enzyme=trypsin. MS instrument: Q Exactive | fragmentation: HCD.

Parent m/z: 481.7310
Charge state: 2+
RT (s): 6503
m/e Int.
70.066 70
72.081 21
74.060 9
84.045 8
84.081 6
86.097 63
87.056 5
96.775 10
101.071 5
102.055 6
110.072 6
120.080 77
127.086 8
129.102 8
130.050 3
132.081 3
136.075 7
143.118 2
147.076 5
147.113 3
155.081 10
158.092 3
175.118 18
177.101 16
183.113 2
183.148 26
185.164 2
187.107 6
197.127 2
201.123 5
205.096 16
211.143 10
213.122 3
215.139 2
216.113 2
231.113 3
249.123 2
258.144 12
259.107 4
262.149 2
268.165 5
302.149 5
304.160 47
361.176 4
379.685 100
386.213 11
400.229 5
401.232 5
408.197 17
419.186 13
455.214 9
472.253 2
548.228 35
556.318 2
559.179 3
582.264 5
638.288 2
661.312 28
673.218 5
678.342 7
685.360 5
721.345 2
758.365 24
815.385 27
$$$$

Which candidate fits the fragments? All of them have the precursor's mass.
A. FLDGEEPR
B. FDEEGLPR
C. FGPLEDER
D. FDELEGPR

Option C: FGPLEDER.

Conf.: 99%
Peaks accounted for:
* 70.066 = imm. P
* 84.045 = imm. E-H2O
* 86.097 = imm. L/I
* 102.055 = imm. E
* 120.080 = imm. F
* 127.086 = int GP-CO
* 155.081 = int GP
* 158.092 = y1-NH3
* 175.118 = y1
* 177.101 = a2
* 183.148 = int PL-CO
* 205.096 = b2
* 211.143 = int PL
* 268.165 = int GPL
* 302.149 = b3
* 304.160 = y2
* 379.685 = y6++
* 408.197 = y7++
* 419.186 = y3
* 455.214 = int PLED
* 548.228 = y4
* 661.312 = y5
* 758.365 = y6
* 815.385 = y7